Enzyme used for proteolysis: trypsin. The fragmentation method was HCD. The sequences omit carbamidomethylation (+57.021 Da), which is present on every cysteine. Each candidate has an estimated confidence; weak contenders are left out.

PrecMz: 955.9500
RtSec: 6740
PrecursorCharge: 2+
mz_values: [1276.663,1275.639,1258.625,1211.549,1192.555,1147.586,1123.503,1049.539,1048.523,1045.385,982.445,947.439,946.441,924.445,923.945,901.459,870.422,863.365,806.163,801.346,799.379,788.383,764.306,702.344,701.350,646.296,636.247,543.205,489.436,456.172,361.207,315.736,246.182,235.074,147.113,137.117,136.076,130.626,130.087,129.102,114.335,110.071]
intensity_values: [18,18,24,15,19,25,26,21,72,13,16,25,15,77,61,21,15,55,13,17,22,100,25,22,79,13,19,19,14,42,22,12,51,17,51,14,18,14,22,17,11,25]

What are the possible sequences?
M[Oxidation]STYHQVFLSPNEDVK (almost certain, 99%)

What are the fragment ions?
110.071 (immonium H) | 129.102 (y1-H2O) | 130.087 (y1-NH3) | 136.076 (immonium Y) | 147.113 (y1) | 235.074 (b2) | 246.182 (y2) | 361.207 (y3) | 456.172 (PNED internal) | 636.247 (b5) | 701.350 (y6) | 764.306 (b6) | 788.383 (y7) | 863.365 (b7) | 901.459 (y8) | 923.945 (precursor-CH4SO++) | 924.445 (precursor-CH4SO++ iso1) | 946.441 (b8-CH4SO) | 947.439 (precursor-NH3++) | 1048.523 (y9) | 1123.503 (b9) | 1147.586 (y10) | 1192.555 (b10-H2O) | 1258.625 (y11-NH3) | 1275.639 (y11)